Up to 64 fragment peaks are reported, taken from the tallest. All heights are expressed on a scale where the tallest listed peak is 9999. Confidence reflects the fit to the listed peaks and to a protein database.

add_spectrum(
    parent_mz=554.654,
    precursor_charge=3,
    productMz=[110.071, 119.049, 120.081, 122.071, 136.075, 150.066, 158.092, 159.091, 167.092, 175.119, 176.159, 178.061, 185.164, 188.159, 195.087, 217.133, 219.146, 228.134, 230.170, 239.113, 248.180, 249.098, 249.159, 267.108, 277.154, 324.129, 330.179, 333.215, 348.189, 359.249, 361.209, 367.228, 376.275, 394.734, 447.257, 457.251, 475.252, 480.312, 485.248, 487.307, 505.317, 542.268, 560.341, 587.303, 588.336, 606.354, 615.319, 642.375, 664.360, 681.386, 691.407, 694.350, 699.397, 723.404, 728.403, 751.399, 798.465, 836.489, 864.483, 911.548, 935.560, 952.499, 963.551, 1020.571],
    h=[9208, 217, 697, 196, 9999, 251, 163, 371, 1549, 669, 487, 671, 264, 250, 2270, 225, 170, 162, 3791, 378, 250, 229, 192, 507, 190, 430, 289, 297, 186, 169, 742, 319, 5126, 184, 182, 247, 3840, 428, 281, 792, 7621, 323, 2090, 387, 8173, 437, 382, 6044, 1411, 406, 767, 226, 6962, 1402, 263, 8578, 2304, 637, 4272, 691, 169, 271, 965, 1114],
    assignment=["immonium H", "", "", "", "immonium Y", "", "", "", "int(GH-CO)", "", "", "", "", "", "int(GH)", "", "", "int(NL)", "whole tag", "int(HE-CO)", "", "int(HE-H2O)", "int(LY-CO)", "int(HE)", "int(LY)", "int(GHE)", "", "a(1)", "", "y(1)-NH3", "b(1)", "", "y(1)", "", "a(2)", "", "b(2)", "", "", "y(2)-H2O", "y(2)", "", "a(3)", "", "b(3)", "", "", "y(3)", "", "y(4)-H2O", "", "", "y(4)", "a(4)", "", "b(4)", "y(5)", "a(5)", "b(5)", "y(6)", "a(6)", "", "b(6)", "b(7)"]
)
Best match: (+229.16)-MNLYLVGHEK(+229.16)
Confidence: very high
Also possible: nothing close
Molecular formula: C70[13C]8H126N16[15N]2O19S | Calculated mass: 1660.9376 Da | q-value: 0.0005 | Precursor neutral mass: 1660.940 Da | Order not shown by the fragments: none

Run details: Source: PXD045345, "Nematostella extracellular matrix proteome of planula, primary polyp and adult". Source organism: Nematostella vectensis. Sample details: material: decellularized mesoglea (extracellular matrix). Proteins were digested with trypsin. MS/MS acquired on Q Exactive.